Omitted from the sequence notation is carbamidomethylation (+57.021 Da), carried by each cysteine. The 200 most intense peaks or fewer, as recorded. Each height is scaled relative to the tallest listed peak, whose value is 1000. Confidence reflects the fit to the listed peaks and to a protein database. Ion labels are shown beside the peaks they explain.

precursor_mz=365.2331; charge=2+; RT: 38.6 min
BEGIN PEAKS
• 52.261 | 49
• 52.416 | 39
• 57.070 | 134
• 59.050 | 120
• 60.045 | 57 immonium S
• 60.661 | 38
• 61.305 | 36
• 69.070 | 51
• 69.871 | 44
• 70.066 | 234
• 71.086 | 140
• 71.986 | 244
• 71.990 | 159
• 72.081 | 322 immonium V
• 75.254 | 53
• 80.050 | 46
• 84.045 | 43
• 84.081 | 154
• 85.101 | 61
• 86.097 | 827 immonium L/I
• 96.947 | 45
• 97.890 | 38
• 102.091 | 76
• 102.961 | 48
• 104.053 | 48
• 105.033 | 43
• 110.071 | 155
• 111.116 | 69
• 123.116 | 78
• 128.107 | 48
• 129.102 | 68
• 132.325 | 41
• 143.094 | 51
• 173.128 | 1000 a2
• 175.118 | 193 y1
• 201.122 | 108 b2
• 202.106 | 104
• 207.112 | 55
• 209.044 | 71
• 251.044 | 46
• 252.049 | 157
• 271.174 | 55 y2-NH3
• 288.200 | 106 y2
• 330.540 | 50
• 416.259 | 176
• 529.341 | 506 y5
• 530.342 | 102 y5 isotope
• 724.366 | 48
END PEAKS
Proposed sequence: ISVAALR
Chance of being right: 75%
Measured neutral mass: 728.452 Da

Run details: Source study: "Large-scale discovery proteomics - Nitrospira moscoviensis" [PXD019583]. Sample from Nitrospira moscoviensis. Digestion enzyme: trypsin. Measured on Q Exactive.